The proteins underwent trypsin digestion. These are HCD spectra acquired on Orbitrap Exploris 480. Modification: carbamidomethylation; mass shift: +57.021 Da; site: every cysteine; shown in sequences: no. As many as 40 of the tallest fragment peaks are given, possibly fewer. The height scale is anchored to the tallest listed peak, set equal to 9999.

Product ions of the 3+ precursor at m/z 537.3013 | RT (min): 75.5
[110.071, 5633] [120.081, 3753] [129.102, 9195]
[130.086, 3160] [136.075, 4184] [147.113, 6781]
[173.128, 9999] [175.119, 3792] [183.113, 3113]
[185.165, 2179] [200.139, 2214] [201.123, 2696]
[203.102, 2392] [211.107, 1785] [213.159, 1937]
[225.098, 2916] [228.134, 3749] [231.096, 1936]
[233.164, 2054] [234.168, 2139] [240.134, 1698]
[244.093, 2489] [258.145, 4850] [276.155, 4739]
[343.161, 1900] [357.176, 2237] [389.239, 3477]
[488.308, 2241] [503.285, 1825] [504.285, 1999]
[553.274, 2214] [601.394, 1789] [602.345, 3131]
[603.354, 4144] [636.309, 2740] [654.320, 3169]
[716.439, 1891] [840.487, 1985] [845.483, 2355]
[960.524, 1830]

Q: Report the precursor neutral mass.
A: The calculation (m/z − 1.00728) × 3 returns 1608.882 Da.

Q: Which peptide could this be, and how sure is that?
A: SISHQTVQQLVLEK
Confidence: 99%

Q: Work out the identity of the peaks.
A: a_2 (173.13), y_1-H2O (129.10), y_1 (147.11), immonium H (110.07), y_2-H2O (258.15), y_2 (276.16), internal VQ (228.13), y_3 (389.24), b_6 (654.32), y_1-NH3 (130.09), b_2-H2O (183.11), internal SH (225.10), b_6-H2O (636.31), b_2 (201.12), y_4 (488.31), internal VQ-CO (200.14), b_5 (553.27), internal LV-CO (185.17), y_7-NH3 (840.49), internal LV (213.16), y_5 (601.39)

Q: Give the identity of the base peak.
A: m/z 173.128 = a_2; the first 2 residues (SI), charge 1+, minus CO.

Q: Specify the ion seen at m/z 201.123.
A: At m/z 201.123 the ion is b_2, which denotes the first 2 residues (SI), charge 1+.